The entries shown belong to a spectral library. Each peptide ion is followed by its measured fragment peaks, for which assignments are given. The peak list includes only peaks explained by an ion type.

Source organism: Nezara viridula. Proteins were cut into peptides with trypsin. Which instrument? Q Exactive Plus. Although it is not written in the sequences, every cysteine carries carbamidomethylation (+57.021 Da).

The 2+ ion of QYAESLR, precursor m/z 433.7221
84.045	9	imm E-H2O
86.097	44	imm L/I
101.071	11	a1
102.055	9	imm E
136.076	27	imm Y
158.092	5	y1-NH3
173.092	9	AE-CO internal
175.119	19	y1
201.087	11	AE internal
264.133	14	a2
274.119	11	b2-H2O
275.100	6	b2-NH3
279.155	5	y5-H2O++
288.202	8	y2
346.140	5	b3-NH3
375.234	44	y3
424.716	100	precursor-H2O++
486.269	8	y4-H2O
504.278	33	y4
557.303	5	y5-H2O
575.314	67	y5
738.377	6	y6
Certainty: firm

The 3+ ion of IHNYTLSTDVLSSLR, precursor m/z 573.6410
136.076	6	imm Y
173.129	6	LS-CO internal
175.119	21	y1
185.165	6	VL-CO internal
201.123	14	LS internal
213.159	14	VL internal
217.081	6	TD internal
251.150	19	b2
304.114	6	STD internal
316.148	25	TDV internal
365.192	7	b3
375.235	19	y3
462.267	100	y4
528.260	6	b4
575.350	95	y5
611.295	21	b5-H2O
629.305	17	b5
674.416	21	y6
742.387	26	b6
789.441	27	y7
811.417	6	b7-H2O
829.431	6	b7
890.499	8	y8
1045.499	27	b9
1144.555	5	b10
Certainty: firm

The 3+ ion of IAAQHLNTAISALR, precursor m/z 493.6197
110.071	42	imm H
157.133	68	a2
175.119	28	y1
185.128	47	b2
223.155	8	HL-CO internal
251.150	15	HL internal
271.176	9	y2-NH3
288.202	8	y2
337.160	27	AQH internal
359.239	14	y3
408.198	21	AAQH internal
416.224	9	b8-H2O++
446.271	100	y4
450.244	9	AQHL internal
521.283	23	b5
539.312	9	y10-H2O++
539.808	11	y10-NH3++
548.317	62	y10++
559.355	84	y5
603.340	17	y11-H2O++
630.397	30	y6
639.356	11	y12-NH3++
647.864	31	y12++
674.377	12	y13-H2O++
674.873	19	y13-NH3++
683.382	80	y13++
731.440	27	y7
845.482	78	y8
849.457	8	b8
920.493	12	b9
958.566	56	y9
1095.626	24	y10
Certainty: firm